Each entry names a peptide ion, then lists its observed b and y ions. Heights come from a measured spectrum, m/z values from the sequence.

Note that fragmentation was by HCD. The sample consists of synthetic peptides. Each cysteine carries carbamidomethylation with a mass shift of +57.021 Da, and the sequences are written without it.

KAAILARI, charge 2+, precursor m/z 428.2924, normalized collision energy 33
132.10	1	y1+
200.14	7	b2+
271.18	8	b3+
288.20	2	y2+
293.21	1	y5++
359.24	14	y3+
362.75	2	b7++
384.26	3	b4+
472.32	33	y4+
497.34	1	b5+
568.38	1	b6+
585.41	22	y5+
656.45	82	y6+
727.48	100	y7+

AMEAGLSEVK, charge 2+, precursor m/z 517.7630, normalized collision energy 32
147.11	46	y1+
203.08	69	b2+
246.18	41	y2+
316.68	1	y6++
332.13	30	b3+
375.22	13	y3+
403.16	4	b4+
460.19	3	b5+
462.26	46	y4+
482.24	6	y9++
575.34	11	y5+
632.36	61	y6+
703.40	74	y7+
832.44	100	y8+
963.48	3	y9+

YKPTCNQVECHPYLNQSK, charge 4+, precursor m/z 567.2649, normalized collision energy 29
147.11	33	y1+
234.14	10	y2+
292.17	34	b2+
382.67	6	b6++
425.23	23	y7++
446.70	10	b7++
476.25	9	y4+
493.76	16	y8++
573.77	27	y9++
589.33	10	y5+
638.29	77	y10++
658.96	71	y16+++
687.83	100	y11++
701.66	13	y17+++
709.30	9	b11++
751.86	14	y12++
764.34	10	b6+
808.88	17	y13++
849.45	52	y7+
888.89	7	y14++
892.40	7	b7+

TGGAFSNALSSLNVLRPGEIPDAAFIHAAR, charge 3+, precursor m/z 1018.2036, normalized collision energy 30
159.08	5	b2+
175.12	10	y1+
216.10	34	b3+
287.14	34	b4+
434.20	10	b5+
521.24	6	b6+
534.78	3	y10++
706.32	9	b8+
810.93	11	y15++
819.40	4	b9+
856.48	19	y8+
867.48	12	y16++
917.01	5	y17++
974.03	10	y18++
1030.57	10	y19++
1068.56	19	y10+
1074.09	22	y20++
1117.61	49	y21++
1174.15	36	y22++
1181.64	8	y11+
1209.67	20	y23++
1266.69	17	y24++
1310.20	24	y25++
1310.69	100	y12+
1383.74	8	y26++
1464.76	10	y14+